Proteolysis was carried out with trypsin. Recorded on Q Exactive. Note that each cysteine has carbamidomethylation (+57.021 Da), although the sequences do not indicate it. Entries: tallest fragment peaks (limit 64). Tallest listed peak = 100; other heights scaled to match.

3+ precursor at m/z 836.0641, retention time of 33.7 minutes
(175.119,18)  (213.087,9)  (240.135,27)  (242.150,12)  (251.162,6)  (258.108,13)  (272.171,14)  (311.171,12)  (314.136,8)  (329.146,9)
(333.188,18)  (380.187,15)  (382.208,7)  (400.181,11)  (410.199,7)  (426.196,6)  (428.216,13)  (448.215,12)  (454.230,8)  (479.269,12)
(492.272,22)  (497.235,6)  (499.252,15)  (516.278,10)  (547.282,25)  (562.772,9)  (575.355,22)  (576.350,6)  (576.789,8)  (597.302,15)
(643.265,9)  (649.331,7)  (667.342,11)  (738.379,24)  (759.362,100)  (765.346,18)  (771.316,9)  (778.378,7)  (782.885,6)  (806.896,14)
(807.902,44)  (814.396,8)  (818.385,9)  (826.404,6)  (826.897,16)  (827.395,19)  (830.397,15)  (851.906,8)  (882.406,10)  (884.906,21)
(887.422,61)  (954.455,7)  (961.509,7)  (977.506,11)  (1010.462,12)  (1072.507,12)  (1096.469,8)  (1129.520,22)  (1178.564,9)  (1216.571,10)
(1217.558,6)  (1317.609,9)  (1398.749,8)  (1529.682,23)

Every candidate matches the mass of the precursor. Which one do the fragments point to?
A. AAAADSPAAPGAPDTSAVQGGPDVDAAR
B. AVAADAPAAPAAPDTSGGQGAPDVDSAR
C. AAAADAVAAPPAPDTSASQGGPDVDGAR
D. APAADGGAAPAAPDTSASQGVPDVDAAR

AVAADAPAAPAAPDTSGGQGAPDVDSAR, candidate B.

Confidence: near certain
Peak identities:
- 175.119: y1
- 333.188: y3
- 448.215: y4
- 547.282: y5
- 759.362: y7
- 380.187: y7(2+)
- 830.397: y8
- 887.422: y9
- 1072.507: y11
- 1129.520: y12
- 1216.571: y13
- 1317.609: y14
- 1529.682: y16
- 765.346: y16(2+)
- 884.906: y19(2+)
- 242.150: b3
- 428.216: b5
- 499.252: b6
- 667.342: b8
- 738.379: b9
- 977.506: b12
- 410.199: b5-H2O
- 649.331: b8-H2O
- 213.087: internal PD
- 240.135: internal APA
- 258.108: internal AAD
- 311.171: internal APAA
- 314.136: internal PDT
- 329.146: internal AADA